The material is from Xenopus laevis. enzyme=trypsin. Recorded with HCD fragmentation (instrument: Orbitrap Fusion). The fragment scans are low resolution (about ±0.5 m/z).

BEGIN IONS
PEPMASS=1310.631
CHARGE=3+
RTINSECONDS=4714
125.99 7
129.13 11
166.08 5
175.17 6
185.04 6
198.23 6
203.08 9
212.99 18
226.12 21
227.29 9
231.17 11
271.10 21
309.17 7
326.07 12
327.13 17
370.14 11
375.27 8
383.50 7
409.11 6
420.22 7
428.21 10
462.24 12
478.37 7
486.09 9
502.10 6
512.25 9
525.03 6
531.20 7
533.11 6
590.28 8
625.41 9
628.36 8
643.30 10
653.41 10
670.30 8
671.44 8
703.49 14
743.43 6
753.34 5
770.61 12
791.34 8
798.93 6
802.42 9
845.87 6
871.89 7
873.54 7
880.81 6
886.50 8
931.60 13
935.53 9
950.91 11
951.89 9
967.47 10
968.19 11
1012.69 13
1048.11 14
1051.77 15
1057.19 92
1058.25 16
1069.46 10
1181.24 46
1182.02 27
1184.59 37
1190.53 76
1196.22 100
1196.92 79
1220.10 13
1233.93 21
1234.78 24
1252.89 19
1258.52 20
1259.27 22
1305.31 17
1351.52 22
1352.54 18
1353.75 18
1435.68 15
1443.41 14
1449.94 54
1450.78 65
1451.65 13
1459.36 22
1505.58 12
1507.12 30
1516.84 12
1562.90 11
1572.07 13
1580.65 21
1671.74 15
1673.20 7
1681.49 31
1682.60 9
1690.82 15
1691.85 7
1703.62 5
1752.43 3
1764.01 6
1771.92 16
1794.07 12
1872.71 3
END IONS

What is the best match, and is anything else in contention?
ETLPQTTQNTDGQSNTTPTSHPSPSEYVEVLQSLSR - 0.99

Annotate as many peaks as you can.
175.17 y1 | 203.08 a2 | 212.99 b2-H2O | 231.17 b2 | 326.07 b3-H2O | 375.27 y3 | 462.24 y4 | 590.28 y5 | 653.41 b6-NH3 | 670.30 b6 | 703.49 y6 | 743.43 a7 | 753.34 b7-H2O | 802.42 y7 | 845.87 y15++ | 931.60 y8 | 1048.11 y19-H2O++ or y29-H2O+++ | 1057.19 y19++ | 1190.53 y33-H2O+++ | 1196.22 y33+++ | 1233.93 y34+++ | 1258.52 y23++ or a12 | 1351.52 y25++ | 1450.78 b27++ | 1459.36 y27++ | 1580.65 y29++ | 1681.49 y31++ | 1690.82 y15 | 1691.85 y15 isotope | 1794.07 y33++

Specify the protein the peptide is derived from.
Large proline-rich protein bag6-A (Bag6-a, Q9YHD3), residues 213 to 248 (other genes whose proteins hold it: 3).

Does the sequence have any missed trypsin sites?
None were missed.

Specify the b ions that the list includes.
b2, b6 and b27.

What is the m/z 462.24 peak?
m/z 462.24 = y4; the last 4 residues (SLSR), charge 1+.